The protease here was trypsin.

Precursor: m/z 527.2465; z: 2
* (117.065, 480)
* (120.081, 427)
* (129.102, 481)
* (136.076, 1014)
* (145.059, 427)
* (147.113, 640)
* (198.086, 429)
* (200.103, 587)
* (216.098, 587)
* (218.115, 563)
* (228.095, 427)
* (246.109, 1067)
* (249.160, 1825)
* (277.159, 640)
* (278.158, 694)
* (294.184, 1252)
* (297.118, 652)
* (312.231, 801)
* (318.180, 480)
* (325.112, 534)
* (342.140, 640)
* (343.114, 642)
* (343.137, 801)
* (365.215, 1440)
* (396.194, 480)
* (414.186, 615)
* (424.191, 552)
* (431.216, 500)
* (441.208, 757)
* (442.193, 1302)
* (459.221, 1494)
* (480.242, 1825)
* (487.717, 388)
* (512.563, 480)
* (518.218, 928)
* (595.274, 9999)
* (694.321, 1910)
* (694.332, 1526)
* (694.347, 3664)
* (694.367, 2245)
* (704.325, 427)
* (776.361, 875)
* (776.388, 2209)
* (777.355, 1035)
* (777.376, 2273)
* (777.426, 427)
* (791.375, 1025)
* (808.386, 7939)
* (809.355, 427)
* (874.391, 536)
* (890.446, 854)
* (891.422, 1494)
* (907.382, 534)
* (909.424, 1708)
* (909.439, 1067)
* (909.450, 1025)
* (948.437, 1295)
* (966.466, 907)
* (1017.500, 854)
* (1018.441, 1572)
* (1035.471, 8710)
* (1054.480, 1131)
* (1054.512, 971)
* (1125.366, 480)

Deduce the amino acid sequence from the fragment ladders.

The precursor at m/z 527.2465 with charge 2+ has a neutral mass of 1052.478 Da.

Reading from the C-terminal end, the y series starts at water plus a proton (19.018):
y1 147.113: +128.095 = K
y2 294.184: +147.071 = F
y3 365.215: +71.031 = A
y4 480.242: +115.027 = D
y5 595.274: +115.032 = D
y6 694.347: +99.073 = V
y7 808.386: +114.039 = N
y8 909.424: +101.038 = T
From: last y ion; to: whole peptide (MH+); difference: 144.06 = tentatively G + S, order unknown

b ions in order from the N-terminus, measured from a proton (1.007):
b2 145.059: +144.052 = tentatively G + S, order unknown
b3 246.109: +101.050 = T
b5 459.221: +213.112 = tentatively G + R, or N + V, order unknown
b(n) 907.382: +448.161 = a stretch that the mass alone does not identify
Step from the final b ion to the whole peptide (MH+ - H2O): 128.09 = K

That gives [144.052 Da]TNVDDAFK; these steps do not settle the rest.

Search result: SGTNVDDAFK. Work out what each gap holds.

The gap of 144.052 is SG, calculated 144.053.
Calculated mass 1052.477 Da; observed 1052.478 Da.

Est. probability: 0.99
Identified fragments: a2 117.065, Imm-F 120.081, y1-H2O 129.102, b2 145.059, y1 147.113, int(TN) 216.098, a3 218.115, b3-H2O 228.095, b3 246.109, y2-NH3 277.159, y2 294.184, b4-H2O 342.140, y3 365.215, b5-H2O 441.208, b5-NH3 442.193, b5 459.221, y4 480.242, y5 595.274, y6 694.347, y7 808.386, y8-H2O 891.422, b9 907.382, y8 909.424, y9-H2O 948.437, y9 966.466